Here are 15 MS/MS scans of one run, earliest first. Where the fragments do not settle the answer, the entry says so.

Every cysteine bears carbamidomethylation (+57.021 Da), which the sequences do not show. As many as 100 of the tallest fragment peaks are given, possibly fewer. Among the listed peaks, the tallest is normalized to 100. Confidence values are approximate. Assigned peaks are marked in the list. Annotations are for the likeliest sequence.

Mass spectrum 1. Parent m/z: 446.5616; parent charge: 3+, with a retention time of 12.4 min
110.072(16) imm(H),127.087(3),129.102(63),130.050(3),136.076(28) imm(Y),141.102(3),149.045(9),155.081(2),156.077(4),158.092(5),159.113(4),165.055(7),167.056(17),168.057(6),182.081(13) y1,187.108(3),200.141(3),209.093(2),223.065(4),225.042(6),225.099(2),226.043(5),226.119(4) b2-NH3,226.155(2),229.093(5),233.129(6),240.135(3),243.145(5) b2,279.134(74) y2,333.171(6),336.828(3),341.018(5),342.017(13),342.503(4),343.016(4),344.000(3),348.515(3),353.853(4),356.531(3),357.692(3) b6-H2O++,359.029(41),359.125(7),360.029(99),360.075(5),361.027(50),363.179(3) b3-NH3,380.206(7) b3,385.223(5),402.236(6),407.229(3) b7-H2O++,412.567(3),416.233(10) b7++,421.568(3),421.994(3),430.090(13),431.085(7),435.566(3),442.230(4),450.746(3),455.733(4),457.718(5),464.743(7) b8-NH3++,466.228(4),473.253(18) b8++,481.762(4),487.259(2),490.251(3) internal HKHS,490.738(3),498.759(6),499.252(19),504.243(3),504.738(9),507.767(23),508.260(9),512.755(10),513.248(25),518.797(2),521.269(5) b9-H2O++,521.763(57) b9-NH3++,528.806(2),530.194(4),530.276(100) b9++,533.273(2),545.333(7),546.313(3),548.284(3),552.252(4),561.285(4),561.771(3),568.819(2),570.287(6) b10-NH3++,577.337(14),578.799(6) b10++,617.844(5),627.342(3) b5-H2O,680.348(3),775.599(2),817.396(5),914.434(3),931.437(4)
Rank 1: KNHKHSVNNPY, 95%
Precursor error: -0.5 ppm; Cleavages seen: 6 of 10; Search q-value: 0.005; Source protein: Sterol carrier protein 2 (SCP2, P22307); Observed mass: 1336.663 Da; Residues whose order the peaks leave open: K1-N2, K4-V7

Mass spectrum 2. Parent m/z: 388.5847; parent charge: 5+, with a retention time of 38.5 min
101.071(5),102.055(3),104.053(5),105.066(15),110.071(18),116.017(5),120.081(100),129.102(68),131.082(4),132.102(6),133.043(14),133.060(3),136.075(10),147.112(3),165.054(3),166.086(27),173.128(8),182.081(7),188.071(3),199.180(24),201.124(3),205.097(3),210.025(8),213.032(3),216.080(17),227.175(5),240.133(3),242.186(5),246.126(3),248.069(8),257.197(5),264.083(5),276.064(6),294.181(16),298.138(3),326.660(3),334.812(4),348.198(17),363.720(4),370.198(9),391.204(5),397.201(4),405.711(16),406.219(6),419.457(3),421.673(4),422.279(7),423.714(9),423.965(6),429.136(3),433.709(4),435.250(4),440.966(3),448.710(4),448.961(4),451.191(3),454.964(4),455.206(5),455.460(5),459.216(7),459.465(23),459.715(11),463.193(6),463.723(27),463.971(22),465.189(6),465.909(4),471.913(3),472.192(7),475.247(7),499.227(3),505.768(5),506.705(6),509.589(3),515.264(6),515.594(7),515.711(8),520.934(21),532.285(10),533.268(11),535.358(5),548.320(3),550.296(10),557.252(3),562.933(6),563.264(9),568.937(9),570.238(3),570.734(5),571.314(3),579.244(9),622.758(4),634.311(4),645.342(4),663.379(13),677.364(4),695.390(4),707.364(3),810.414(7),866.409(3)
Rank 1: none found
Observed mass: 1937.887 Da

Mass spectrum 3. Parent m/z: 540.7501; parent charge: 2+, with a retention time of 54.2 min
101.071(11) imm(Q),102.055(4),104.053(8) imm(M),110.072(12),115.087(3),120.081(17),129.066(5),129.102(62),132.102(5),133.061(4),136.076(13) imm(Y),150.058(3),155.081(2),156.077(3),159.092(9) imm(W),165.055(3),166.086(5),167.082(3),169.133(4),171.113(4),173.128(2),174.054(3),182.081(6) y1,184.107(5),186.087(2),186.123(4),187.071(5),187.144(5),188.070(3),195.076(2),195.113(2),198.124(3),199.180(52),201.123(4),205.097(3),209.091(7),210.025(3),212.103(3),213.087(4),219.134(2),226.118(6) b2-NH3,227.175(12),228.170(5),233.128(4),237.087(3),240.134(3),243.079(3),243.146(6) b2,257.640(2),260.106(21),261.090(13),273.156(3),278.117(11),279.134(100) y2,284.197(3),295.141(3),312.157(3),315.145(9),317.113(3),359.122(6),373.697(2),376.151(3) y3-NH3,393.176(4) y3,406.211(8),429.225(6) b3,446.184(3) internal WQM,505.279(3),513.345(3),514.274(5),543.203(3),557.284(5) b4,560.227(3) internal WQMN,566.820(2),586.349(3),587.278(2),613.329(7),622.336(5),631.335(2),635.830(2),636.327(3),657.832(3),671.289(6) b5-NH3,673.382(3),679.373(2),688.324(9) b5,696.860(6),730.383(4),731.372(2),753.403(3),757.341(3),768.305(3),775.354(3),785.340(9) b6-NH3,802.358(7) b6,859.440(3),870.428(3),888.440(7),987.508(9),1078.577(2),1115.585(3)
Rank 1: NKWQMNPY, 95%
Precursor error: -0.2 ppm; Cleavages seen: 6 of 7; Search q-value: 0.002; Source protein: ATP-dependent RNA helicase DDX1 (DDX1, Q92499); Observed mass: 1079.486 Da; Residues whose order the peaks leave open: N1-K2

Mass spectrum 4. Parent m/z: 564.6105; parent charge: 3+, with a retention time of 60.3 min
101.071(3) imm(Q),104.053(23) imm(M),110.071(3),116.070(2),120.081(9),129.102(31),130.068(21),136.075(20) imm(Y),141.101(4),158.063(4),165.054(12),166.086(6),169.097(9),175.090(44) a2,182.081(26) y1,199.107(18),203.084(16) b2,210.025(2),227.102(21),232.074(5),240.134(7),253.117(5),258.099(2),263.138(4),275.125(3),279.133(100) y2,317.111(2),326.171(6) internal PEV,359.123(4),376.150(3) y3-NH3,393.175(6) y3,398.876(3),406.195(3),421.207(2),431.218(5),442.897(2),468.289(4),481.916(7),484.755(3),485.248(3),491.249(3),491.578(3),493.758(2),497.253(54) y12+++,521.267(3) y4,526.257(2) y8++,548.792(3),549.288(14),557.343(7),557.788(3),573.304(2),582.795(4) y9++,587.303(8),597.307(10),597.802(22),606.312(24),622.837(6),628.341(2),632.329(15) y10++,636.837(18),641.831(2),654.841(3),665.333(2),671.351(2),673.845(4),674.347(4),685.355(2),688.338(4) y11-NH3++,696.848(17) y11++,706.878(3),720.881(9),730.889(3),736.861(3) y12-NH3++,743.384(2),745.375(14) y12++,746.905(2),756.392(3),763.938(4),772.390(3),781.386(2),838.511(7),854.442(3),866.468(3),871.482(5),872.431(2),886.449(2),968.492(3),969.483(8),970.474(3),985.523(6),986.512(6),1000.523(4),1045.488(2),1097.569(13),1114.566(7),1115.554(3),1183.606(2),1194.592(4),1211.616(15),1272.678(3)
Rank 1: MAPEVIRMQDKNPY, 99%
Precursor error: -4.4 ppm; Cleavages seen: 9 of 13; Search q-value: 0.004; Source protein: Serine/threonine-protein kinase B-raf (BRAF, P15056); Observed mass: 1690.810 Da; Residues whose order the peaks leave open: M1-A2, R7-D10

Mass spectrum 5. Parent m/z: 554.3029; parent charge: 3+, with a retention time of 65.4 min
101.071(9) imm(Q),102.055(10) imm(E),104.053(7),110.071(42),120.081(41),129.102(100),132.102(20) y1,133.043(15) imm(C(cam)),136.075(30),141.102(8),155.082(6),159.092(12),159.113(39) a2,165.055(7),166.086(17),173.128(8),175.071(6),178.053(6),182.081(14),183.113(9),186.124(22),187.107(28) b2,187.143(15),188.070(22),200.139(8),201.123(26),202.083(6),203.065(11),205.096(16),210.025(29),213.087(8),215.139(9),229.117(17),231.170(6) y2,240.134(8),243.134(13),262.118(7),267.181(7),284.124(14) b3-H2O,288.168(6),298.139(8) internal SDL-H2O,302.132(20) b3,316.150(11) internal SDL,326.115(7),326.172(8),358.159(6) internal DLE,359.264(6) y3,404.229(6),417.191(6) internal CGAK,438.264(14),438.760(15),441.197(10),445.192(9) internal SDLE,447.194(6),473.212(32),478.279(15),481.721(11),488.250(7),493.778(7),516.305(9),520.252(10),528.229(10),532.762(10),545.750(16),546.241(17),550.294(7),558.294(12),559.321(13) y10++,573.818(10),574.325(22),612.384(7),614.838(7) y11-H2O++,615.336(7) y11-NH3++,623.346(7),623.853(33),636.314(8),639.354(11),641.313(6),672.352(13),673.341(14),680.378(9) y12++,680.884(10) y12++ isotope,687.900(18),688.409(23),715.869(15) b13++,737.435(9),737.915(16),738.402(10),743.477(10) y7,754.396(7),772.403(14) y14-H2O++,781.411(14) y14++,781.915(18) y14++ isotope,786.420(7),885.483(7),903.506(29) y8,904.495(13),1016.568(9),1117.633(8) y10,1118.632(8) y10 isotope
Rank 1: VSDLETICGAKQKVL, 99%
Precursor error: +0.2 ppm; Cleavages seen: 9 of 14; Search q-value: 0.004; Source protein: Tripartite motif-containing protein 3 (TRIM3, O75382); Observed mass: 1659.887 Da; Residues whose order the peaks leave open: L4-E5, T6-I7, G9-Q12

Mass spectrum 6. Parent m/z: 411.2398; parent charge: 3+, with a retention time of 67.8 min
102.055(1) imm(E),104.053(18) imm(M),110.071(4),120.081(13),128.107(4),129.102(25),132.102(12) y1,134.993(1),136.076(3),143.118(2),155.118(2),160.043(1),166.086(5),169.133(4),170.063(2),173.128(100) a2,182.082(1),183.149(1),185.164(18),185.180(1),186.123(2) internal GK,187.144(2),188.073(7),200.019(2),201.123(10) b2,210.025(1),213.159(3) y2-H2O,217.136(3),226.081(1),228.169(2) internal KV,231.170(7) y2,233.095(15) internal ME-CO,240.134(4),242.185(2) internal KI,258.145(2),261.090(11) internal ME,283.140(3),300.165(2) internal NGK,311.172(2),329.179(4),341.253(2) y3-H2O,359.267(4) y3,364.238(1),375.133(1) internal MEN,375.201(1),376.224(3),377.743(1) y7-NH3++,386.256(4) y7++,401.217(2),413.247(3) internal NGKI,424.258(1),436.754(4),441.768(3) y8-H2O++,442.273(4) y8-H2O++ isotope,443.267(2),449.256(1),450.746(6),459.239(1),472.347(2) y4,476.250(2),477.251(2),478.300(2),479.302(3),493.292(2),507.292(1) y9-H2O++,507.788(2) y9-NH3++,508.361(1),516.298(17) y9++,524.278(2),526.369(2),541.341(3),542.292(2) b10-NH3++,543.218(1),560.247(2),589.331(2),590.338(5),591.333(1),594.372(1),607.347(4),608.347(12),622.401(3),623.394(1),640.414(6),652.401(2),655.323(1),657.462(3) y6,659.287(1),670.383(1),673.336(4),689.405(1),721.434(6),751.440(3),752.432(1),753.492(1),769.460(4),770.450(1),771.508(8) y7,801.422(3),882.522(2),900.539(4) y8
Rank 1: SLMENGKIKVL, 98%
Precursor error: -2.5 ppm; Cleavages seen: 8 of 10; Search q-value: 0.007; Source protein: Apolipoprotein D (APOD, P05090); Observed mass: 1230.698 Da; Residues whose order the peaks leave open: S1-L2, G6-K7

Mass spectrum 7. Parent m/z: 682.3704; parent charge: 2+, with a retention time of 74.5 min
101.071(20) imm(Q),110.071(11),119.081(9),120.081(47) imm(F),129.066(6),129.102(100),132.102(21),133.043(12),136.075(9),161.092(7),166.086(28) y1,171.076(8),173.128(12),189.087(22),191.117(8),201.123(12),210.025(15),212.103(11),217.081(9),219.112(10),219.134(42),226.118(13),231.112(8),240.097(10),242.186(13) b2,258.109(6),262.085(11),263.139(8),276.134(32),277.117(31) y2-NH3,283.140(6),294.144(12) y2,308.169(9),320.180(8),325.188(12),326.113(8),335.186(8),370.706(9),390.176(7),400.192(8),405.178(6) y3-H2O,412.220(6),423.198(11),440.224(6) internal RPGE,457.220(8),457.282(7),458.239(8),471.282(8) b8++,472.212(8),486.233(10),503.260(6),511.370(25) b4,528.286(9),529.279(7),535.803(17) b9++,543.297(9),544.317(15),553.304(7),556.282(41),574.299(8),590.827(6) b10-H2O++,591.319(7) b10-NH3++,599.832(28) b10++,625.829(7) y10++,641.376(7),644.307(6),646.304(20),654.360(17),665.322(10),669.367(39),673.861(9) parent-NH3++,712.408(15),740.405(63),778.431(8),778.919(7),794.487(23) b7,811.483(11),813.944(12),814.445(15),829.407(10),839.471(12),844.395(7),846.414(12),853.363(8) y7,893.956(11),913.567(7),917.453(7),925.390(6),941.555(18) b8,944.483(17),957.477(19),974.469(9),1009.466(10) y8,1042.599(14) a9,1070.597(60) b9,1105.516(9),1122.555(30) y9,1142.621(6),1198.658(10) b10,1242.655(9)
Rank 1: IKIRPGEFEQF, 99%
Precursor error: -2.4 ppm; Cleavages seen: 8 of 10; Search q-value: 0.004; Source protein: Band 4.1-like protein 3 (EPB41L3, Q9Y2J2); Observed mass: 1362.726 Da; Residues whose order the peaks leave open: P5-E7
Likely co-fragmented peptide: FAGNLASGGAAGATSL (2+, m/z 682.84): y1 = 132.102; b2 = 219.112; y2 = 219.134; b3 = 276.134; y3 = 320.180; b4 = 390.176; b5 = 503.260; b6 = 574.299; b10 = 846.414; b12 = 974.469

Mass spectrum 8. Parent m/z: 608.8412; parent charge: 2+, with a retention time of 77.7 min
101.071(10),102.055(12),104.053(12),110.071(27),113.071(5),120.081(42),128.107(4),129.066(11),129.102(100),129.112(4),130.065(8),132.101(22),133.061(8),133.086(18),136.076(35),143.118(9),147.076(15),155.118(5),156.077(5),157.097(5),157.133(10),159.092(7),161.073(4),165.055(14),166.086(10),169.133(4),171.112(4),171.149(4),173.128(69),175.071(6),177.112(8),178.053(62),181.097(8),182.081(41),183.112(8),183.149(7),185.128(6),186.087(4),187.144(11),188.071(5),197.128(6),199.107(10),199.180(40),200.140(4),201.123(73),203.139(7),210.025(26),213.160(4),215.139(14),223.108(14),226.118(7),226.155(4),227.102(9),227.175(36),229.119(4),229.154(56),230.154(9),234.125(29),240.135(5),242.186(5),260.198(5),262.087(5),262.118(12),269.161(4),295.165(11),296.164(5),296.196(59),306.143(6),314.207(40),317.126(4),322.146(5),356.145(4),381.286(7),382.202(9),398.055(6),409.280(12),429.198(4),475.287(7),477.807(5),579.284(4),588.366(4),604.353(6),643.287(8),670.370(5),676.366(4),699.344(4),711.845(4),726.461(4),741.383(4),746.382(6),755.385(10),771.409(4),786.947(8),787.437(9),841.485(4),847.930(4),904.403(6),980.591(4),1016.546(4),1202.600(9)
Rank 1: no peptide assigned
Observed mass: 1215.668 Da

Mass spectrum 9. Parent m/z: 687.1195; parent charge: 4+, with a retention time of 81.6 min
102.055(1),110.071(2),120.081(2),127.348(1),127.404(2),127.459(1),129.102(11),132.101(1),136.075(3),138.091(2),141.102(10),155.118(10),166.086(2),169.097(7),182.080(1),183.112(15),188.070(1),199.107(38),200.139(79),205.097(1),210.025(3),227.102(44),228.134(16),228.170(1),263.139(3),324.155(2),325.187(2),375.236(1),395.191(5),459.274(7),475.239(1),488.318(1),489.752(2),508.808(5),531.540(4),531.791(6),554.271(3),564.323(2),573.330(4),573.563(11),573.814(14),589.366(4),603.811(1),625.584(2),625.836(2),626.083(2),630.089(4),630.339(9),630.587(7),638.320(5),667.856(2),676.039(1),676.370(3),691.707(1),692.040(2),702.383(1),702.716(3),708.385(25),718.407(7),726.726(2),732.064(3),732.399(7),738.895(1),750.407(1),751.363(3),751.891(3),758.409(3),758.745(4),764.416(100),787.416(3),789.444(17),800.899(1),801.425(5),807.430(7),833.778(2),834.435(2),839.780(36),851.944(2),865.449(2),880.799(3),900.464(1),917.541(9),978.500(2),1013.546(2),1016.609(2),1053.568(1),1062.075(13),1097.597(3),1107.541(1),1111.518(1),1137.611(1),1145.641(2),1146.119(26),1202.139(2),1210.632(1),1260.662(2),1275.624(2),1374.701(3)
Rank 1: unknown
Observed mass: 2744.449 Da

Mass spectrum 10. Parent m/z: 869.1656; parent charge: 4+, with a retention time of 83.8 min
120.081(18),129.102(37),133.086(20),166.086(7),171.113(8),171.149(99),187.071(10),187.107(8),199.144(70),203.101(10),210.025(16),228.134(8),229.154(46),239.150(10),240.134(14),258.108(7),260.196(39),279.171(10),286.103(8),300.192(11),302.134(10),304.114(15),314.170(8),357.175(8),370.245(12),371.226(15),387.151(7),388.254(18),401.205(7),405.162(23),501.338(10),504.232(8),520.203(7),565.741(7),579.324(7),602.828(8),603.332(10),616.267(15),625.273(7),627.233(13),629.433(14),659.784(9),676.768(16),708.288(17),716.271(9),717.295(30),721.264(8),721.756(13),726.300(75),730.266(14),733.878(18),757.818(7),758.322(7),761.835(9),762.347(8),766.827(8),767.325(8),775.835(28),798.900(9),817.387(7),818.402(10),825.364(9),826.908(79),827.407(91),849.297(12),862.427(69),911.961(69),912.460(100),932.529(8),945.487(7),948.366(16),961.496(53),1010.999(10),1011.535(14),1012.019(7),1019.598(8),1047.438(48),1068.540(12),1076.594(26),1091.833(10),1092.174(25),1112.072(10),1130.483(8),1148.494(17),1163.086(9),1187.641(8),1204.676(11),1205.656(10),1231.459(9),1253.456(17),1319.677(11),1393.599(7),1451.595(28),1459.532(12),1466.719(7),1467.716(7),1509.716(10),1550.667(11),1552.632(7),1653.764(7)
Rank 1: no confident match
Observed mass: 3472.633 Da

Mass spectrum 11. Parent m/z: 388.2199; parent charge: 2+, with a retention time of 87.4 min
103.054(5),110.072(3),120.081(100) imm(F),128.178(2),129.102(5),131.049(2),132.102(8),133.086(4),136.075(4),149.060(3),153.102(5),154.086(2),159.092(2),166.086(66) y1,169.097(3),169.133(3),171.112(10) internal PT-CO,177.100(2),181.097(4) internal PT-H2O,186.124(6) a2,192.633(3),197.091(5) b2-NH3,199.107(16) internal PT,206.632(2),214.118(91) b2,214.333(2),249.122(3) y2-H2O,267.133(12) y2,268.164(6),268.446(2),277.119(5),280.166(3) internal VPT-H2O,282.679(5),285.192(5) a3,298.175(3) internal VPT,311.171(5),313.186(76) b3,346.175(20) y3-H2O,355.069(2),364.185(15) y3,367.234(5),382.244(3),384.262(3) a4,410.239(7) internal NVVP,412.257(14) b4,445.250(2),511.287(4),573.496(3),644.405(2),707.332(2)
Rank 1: VNVVPTF, 90%
Precursor error: -3.0 ppm; Cleavages seen: 5 of 6; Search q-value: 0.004; Source protein: Ubiquitin-like FUBI-ribosomal protein eS30 fusion protein (FAU, P62861); Observed mass: 774.425 Da; Residues whose order the peaks leave open: V1-N2

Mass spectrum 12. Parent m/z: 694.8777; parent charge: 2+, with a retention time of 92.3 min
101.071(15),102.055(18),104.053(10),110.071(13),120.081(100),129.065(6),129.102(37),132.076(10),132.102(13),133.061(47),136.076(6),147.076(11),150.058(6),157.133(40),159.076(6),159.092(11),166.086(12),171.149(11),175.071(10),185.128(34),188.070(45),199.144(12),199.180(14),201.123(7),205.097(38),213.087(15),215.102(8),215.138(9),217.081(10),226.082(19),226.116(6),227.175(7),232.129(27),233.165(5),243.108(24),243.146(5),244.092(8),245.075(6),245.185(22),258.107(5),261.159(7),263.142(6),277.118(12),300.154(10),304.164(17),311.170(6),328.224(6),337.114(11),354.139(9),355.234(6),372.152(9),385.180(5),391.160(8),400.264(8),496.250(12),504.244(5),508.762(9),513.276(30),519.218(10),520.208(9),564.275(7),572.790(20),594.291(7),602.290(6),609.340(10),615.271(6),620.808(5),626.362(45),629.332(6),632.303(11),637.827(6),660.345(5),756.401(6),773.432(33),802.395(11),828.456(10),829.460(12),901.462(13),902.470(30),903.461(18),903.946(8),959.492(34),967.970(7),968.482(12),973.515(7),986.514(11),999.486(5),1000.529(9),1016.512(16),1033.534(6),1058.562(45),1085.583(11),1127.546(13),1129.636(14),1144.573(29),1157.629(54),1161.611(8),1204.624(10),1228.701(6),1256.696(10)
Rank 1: no reliable match
Observed mass: 1387.741 Da

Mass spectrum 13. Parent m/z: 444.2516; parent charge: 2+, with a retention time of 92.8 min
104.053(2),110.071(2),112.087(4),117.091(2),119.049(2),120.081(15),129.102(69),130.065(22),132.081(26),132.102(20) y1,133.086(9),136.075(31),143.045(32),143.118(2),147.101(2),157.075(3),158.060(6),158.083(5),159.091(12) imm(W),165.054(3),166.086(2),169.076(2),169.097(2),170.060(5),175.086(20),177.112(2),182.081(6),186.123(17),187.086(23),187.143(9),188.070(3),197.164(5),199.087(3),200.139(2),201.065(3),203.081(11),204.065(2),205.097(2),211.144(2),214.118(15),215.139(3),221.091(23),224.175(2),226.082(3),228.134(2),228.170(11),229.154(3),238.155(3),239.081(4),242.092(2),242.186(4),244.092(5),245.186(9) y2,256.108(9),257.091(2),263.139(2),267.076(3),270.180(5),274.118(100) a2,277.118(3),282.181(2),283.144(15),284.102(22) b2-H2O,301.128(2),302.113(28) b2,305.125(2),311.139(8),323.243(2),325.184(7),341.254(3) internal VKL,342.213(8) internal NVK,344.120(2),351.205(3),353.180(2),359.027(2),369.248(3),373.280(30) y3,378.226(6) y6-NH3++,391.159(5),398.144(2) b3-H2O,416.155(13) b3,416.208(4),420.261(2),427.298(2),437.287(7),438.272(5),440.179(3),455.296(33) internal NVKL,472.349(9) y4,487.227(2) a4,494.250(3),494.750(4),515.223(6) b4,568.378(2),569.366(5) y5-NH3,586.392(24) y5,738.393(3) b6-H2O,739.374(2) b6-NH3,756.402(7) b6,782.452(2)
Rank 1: DWNVKLL, 95%
Precursor error: -2.9 ppm; Cleavages seen: 5 of 6; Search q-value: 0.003; Source protein: Ubiquitin-conjugating enzyme E2 Q1 (UBE2Q1, Q7Z7E8); Observed mass: 886.489 Da; Residues whose order the peaks leave open: D1-W2

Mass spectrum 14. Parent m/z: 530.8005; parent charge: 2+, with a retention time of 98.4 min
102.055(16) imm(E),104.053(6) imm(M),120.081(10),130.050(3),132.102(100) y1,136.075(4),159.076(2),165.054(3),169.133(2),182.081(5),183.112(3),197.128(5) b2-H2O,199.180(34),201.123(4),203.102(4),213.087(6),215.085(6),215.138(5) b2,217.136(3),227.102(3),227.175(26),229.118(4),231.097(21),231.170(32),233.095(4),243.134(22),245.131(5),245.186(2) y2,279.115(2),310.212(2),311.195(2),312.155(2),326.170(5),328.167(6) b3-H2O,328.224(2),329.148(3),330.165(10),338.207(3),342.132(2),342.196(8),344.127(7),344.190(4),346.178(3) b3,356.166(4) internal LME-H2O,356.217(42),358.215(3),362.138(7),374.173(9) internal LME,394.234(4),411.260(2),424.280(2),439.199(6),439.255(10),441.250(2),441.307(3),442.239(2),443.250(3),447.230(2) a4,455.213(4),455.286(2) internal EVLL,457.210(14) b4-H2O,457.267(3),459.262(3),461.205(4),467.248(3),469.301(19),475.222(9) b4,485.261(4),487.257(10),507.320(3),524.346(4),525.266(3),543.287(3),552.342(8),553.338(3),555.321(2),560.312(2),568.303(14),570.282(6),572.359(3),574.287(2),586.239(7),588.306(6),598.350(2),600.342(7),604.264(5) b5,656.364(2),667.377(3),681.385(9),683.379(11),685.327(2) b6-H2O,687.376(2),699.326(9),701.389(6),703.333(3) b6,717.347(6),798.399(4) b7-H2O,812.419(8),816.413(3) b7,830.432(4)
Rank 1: TLMEEVLLL, 98%
Precursor error: -2.0 ppm; Cleavages seen: 7 of 8; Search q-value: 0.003; Observed mass: 1059.586 Da; Residues whose order the peaks leave open: T1-L2
Likely co-fragmented peptide: LLELMTEVL (2+, m/z 530.80): b2 = 227.175; y2 = 231.170; b3 = 356.217; b4 = 469.301; b5 = 600.342; b6 = 701.389; b7 = 830.432

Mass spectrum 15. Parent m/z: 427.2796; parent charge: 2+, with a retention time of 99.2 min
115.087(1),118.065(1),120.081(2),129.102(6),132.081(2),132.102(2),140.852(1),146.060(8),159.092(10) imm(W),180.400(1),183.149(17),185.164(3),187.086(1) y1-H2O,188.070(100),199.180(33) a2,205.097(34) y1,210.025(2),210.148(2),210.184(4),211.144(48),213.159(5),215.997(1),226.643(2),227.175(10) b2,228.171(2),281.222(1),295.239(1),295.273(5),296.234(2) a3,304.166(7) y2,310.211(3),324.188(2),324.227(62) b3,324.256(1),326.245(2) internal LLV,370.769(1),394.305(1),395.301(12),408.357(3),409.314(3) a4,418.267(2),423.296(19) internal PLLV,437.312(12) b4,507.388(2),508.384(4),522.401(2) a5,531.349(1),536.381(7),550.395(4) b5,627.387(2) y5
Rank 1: LIPLLVW, 85%
Precursor error: -3.1 ppm; Cleavages seen: 5 of 6; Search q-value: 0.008; Source protein: Probable ATP-dependent RNA helicase DDX23 (DDX23, Q9BUQ8); Observed mass: 852.545 Da; Residues whose order the peaks leave open: none

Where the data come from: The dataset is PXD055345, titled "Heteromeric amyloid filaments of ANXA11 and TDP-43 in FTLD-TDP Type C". The sample analysed here came from Homo sapiens. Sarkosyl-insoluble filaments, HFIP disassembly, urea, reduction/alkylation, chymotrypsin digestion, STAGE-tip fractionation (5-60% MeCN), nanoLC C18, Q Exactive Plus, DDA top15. The sample: material: prefrontal cortex, sarkosyl-insoluble filament extract; clinical group: FTLD-TDP type C; extract: sarkosyl-insoluble, chymotrypsin digest; fraction: 4. Protease for the digest: chymotrypsin. Spectra were recorded on Q Exactive Plus using HCD fragmentation.